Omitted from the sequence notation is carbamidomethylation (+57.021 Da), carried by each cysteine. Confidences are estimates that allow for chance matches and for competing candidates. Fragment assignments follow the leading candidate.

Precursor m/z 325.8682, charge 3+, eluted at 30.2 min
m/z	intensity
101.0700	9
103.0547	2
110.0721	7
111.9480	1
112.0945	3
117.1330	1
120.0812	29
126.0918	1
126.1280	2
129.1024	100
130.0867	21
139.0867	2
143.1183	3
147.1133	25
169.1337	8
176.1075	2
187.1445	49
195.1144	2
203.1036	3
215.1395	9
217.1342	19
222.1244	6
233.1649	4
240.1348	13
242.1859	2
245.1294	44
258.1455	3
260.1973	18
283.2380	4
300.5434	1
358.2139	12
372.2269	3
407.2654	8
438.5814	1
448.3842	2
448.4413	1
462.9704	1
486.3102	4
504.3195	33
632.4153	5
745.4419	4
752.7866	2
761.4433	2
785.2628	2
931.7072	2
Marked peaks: 147.1133 -> y1 +K, 260.1973 -> y2 +I, 407.2654 -> y3 +F, 504.3195 -> y4 +P, 632.4153 -> y5 +K, 215.1395 -> b2 +TL, 129.1024 -> y1-H2O, 130.0867 -> y1-NH3, 242.1859 -> y2-H2O, 486.3102 -> y4-H2O, 372.2269 -> y6-H2O++, 187.1445 -> a2, 217.1342 -> internal PF-CO, 240.1348 -> internal EK-H2O, 245.1294 -> internal PF, 258.1455 -> internal EK, 358.2139 -> internal PFI, 120.0812 -> immonium F
Peptide candidates:
#1 TLEKPFIK - near certain
Modifications: none
Chemical formula: C47H78N10O12
Intensity explained: 83%
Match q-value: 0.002
Protein: Adenosine deaminase (TPE_0783, S6A863)
Observed mass: 974.583 Da

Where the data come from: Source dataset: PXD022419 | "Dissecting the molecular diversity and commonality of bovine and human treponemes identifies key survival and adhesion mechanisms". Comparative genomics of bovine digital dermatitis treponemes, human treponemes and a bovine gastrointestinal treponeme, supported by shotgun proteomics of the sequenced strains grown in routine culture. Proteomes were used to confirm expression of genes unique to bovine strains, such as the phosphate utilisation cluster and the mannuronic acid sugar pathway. Recorded for this sample: organism: Treponema pedis; material: cell pellet. The peptides come from proteins digested with trypsin. Spectra from Q Exactive.